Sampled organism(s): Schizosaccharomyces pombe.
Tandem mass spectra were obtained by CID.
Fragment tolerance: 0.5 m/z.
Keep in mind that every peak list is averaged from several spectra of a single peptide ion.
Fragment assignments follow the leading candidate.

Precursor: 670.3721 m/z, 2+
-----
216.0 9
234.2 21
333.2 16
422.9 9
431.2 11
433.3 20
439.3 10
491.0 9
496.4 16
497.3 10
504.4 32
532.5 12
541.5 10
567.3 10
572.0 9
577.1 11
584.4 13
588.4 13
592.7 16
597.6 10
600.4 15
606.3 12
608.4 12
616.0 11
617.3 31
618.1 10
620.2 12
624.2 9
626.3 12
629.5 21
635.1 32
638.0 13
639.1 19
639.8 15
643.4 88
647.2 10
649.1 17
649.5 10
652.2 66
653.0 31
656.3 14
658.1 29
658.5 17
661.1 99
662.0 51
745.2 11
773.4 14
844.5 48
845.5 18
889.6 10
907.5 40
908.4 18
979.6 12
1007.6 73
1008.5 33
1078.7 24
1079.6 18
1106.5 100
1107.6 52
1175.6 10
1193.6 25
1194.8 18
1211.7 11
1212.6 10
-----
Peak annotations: 234.2 (y2), 333.2 (y3), 422.9 (b8 2+), 433.3 (b3), 496.4 (y4), 504.4 (b9 2+), 532.5 (y10 2+), 567.3 (y5), 656.3 (b6-H2O), 661.1 (precursor-H2O 2+), 773.4 (b7), 844.5 (b8), 845.5 (b8 13C), 907.5 (y9), 908.4 (y9 13C), 979.6 (a9), 1007.6 (b9), 1008.5 (b9 13C), 1106.5 (b10), 1107.6 (b10 13C), 1175.6 (b11-H2O), 1193.6 (b11)
Call: LYRPGSVAYVSK
Probability: 99%
Other candidates: none
Chemical formula: C62H98N16O17; Theoretical neutral mass: 1338.7296 Da; Share of listed intensity explained: 47%; Taxon: Schizosaccharomyces pombe; Order not fixed by the main ion series: L1-Y2, P4-V7